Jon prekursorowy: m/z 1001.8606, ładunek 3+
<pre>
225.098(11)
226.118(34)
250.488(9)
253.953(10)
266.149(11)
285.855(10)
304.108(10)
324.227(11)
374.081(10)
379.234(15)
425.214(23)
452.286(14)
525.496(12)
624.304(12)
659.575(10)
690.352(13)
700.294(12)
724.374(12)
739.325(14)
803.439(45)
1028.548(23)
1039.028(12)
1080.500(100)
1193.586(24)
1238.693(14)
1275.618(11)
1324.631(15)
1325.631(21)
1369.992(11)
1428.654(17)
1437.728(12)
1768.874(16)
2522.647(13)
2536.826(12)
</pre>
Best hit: SHVTPPALPQPILQSLMLPLMDQDYAK (0.90)
Chemical formula: C136H219N33O39S2; Calculated monoisotopic mass: 3002.5609 Da; Bond coverage: 12 of 26; Source protein: ER membrane protein complex subunit 1 (EMC1, A0A671TIR2); Location: 601-627; Order taken from the database: S1-H2, V3-T4, P5-A7, P9-Q10, P11-I12, L13-S15, P19-M21, Q23-K27
Assignments: b2 = 225.098 | internal PQ = 226.118 | internal PPA = 266.149 | internal PIL = 324.227 | internal PPAL = 379.234 | b4 = 425.214 | internal QPIL = 452.286 | y5 = 624.304 | b7 = 690.352 | internal PLMDQD = 700.294 | y6 = 739.325 | b8 = 803.439 | b10 = 1028.548 | y9 = 1080.500 | y10 = 1193.586 | b12 = 1238.693 | y11 = 1324.631 | y11+i = 1325.631 | y12 = 1437.728

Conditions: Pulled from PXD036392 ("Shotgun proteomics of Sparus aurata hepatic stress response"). Sample species: Sparus aurata. Label-free shotgun proteomics of gilthead seabream liver to characterise the hepatic stress response. Three separate trials (overcrowding, repeated net handling with air exposure, and hypoxia) each compared a control group with a challenged group in triplicate tanks, with two fish sampled per tank. Digestion was done with trypsin. The experiment used Q Exactive as its mass spectrometer.